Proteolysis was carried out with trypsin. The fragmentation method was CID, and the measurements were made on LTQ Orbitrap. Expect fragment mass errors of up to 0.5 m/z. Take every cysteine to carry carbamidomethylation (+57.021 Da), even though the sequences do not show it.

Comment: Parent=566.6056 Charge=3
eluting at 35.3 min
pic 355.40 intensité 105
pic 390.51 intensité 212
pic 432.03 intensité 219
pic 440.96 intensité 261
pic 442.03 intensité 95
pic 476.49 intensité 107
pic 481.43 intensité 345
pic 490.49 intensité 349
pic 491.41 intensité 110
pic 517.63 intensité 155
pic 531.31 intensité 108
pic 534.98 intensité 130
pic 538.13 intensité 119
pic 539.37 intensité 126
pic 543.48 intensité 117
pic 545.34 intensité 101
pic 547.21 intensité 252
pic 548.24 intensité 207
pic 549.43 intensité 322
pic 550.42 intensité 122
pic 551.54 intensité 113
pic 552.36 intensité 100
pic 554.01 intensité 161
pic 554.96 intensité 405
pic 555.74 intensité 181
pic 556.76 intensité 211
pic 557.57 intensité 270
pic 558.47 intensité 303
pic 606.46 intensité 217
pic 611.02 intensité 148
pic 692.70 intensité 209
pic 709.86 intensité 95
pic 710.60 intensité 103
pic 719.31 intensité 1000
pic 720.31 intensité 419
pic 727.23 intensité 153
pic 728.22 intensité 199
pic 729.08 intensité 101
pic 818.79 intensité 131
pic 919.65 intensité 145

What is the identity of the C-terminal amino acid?
It is lysine (K).

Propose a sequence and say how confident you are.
{"TCHDHGATVLQYAPK": 0.98}

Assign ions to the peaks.
ion	m/z
b7++	390.51
b8++	440.96
b9-H2O++	481.43
b9++	490.49
b10++	547.21
y5	606.46
b11++	611.02
b12++	692.70
y6 or y13++	719.31
b13++	728.22
y8	919.65

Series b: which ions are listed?
b7, b8, b9, b10, b11, b12 and b13.

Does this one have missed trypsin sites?
Missed sites: 0.

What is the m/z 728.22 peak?
m/z 728.22, ion b13++, the first 13 residues (TCHDHGATVLQYA), charge 2+.

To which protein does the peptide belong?
DmX-like protein 2 (Dmxl2, Q8BPN8), residues 2893 to 2907.